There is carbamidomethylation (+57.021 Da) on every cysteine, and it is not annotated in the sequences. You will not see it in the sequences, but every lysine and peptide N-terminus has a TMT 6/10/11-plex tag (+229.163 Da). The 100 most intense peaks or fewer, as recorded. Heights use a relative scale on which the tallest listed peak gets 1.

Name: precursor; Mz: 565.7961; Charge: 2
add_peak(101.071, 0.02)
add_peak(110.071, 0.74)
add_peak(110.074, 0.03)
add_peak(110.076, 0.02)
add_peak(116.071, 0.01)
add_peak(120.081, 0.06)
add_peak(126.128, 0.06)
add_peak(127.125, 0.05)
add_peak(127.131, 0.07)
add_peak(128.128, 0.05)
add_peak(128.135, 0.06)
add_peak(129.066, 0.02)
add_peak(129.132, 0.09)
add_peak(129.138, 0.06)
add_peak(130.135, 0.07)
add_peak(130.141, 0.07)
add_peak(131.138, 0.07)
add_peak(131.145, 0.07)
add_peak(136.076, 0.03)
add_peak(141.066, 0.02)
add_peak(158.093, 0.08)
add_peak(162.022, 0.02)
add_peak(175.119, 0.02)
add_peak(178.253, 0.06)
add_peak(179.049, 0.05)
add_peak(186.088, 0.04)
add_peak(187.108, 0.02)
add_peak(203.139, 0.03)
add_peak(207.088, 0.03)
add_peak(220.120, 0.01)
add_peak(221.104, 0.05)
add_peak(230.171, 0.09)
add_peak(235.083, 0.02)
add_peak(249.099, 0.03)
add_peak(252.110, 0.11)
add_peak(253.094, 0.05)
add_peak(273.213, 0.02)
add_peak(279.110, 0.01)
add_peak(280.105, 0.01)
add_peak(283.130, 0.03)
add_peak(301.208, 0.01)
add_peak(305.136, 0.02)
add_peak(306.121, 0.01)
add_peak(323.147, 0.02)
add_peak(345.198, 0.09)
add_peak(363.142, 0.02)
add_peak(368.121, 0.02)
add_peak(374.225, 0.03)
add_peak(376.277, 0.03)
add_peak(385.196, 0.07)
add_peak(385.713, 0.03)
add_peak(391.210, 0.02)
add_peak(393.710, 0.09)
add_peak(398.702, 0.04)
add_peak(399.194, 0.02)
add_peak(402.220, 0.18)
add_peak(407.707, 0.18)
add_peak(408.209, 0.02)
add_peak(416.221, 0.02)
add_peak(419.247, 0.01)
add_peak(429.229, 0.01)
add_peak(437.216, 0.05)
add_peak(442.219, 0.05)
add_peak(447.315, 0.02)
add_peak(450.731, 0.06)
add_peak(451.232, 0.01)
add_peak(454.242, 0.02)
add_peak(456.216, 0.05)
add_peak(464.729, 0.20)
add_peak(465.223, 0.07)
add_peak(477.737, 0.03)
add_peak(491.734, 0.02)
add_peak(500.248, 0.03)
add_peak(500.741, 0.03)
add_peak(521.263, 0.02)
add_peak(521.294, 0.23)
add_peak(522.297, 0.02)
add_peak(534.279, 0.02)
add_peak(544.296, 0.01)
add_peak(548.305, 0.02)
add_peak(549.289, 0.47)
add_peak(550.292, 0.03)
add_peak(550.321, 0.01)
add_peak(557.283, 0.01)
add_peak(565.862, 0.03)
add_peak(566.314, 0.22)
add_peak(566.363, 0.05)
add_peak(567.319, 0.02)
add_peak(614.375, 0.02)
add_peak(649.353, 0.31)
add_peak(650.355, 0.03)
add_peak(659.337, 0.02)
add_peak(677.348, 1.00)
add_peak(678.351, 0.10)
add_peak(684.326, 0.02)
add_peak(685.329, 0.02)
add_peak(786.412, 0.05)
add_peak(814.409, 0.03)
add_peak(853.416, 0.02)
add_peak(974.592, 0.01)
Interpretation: DGFQHNAL
Assignment confidence: 98%
Molecular formula: C47[13C]4H76N13[15N]O15
Calculated monoisotopic mass: 1129.5719 Da
Error: +5.1 ppm
Intensity explained: 75%
Bonds covered: 7 of 7
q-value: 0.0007
Protein's organism: Desulfitobacterium hafniense
Termini: one end was not made by the enzyme
Order not shown by the fragments: none
Fragment assignments: 101.071 -> Imm-Q; 110.071 -> Imm-H; 120.081 -> Imm-F; 126.128 -> tag reporter; 127.125 -> tag reporter; 127.131 -> tag reporter; 128.128 -> tag reporter; 128.135 -> tag reporter; 129.132 -> tag reporter; 129.138 -> tag reporter; 130.135 -> tag reporter; 130.141 -> tag reporter; 131.138 -> tag reporter; 131.145 -> tag reporter; 158.093 -> internal NA-CO; 186.088 -> internal NA; 203.139 -> y(2); 230.171 -> whole tag; 252.110 -> internal HN; 323.147 -> internal HNA; 345.198 -> b(1); 374.225 -> a(2); 398.702 -> b(5)-H2O²⁺; 399.194 -> b(5)-NH3²⁺; 402.220 -> b(2); 407.707 -> b(5)²⁺; 408.209 -> b(5)²⁺ isotope; 437.216 -> y(4)-NH3; 454.242 -> y(4); 456.216 -> b(6)-NH3²⁺; 464.729 -> b(6)²⁺; 491.734 -> b(7)-NH3²⁺; 500.248 -> b(7)²⁺; 521.294 -> a(3); 522.297 -> a(3) isotope; 549.289 -> b(3); 550.292 -> b(3) isotope; 557.283 -> precursor-NH3²⁺; 649.353 -> a(4); 650.355 -> a(4) isotope; 659.337 -> b(4)-H2O; 677.348 -> b(4); 678.351 -> b(4) isotope; 786.412 -> a(5); 814.409 -> b(5)

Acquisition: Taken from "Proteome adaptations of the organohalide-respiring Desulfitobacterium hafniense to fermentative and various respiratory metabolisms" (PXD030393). organism=Desulfitobacterium hafniense DCB-2. Proteins were subjected to digestion with trypsin. The peptide ions were fragmented by HCD; the mass spectrometer was Orbitrap Fusion Lumos.